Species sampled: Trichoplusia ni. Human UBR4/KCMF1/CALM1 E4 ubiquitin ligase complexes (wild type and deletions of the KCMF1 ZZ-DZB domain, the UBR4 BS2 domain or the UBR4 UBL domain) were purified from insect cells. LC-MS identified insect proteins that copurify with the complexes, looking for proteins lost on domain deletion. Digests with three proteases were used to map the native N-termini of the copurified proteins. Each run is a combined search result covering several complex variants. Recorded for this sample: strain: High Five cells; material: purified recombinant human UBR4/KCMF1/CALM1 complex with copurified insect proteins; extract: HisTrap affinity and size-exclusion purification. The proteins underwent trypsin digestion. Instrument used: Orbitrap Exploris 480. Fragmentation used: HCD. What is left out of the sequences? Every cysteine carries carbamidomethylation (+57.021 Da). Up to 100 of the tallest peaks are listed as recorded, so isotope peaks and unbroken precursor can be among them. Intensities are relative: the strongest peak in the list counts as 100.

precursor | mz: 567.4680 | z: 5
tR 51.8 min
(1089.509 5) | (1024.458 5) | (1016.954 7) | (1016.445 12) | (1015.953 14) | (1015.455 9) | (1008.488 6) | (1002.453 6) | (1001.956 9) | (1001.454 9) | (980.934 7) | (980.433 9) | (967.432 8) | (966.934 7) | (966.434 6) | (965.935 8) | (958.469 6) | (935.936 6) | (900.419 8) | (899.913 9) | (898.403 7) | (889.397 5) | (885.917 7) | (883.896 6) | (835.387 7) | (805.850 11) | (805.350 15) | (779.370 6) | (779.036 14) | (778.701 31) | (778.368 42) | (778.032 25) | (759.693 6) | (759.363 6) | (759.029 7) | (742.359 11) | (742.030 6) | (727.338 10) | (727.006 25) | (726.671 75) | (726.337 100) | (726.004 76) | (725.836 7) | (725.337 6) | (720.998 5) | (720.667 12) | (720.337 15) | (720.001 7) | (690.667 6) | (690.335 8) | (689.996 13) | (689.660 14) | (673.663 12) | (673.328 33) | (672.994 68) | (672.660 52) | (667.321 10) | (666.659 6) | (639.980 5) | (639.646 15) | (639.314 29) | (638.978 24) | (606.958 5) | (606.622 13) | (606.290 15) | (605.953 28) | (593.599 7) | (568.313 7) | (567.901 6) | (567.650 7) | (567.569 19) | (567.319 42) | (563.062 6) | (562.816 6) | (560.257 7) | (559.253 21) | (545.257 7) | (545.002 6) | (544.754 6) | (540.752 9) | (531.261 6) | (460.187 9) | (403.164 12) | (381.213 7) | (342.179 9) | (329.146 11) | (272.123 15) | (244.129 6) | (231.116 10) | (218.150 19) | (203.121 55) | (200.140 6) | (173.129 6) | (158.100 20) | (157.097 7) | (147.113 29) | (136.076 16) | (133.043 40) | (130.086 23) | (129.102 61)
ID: MVDGVGVCTVCARVCHRGHDVSYAK
Confidence: 99%
Modified residues: only the fixed ones | Error: -0.1 ppm | Intensity explained: 68% | Backbone bonds with an ion: 11 of 24 | Protein match: Protein purity of essence (LOC113494523, A0A7E5VK81) | Protein positions: 1764-1788 | Residues whose order the peaks leave open: M1-V2, D3-G4, C11-S22
Labelled peaks: y1-H2O at 129.102, y1-NH3 at 130.086, imm. C(cam) at 133.043, imm. Y at 136.076, y1 at 147.113, int GV at 157.097, y2-H2O at 200.140, a2 at 203.121, y2 at 218.150, b2 at 231.116, int VDG at 272.123, int DGVG at 329.146, y3 at 381.213, b4 at 403.164, a6 at 531.261, b6 at 559.253, b6 isotope at 560.257, y15+++ at 605.953, y15+++ isotope at 606.290, y15+++ 2nd isotope at 606.622, y15+++ 3rd isotope at 606.958, y16+++ at 638.978, y16+++ isotope at 639.314, y16+++ 2nd isotope at 639.646, y16+++ 3rd isotope at 639.980, y17+++ at 672.660, y17+++ isotope at 672.994, y17+++ 2nd isotope at 673.328, y17+++ 3rd isotope at 673.663, y18+++ at 726.004, y18+++ isotope at 726.337, y18+++ 2nd isotope at 726.671, y18+++ 3rd isotope at 727.006, y19+++ at 759.029, y19+++ isotope at 759.363, y19+++ 2nd isotope at 759.693, y20+++ at 778.032, y20+++ isotope at 778.368, y20+++ 2nd isotope at 778.701, y20+++ 3rd isotope at 779.036, y15-NH3++ at 899.913, y15-NH3++ isotope at 900.419, y17++ at 1008.488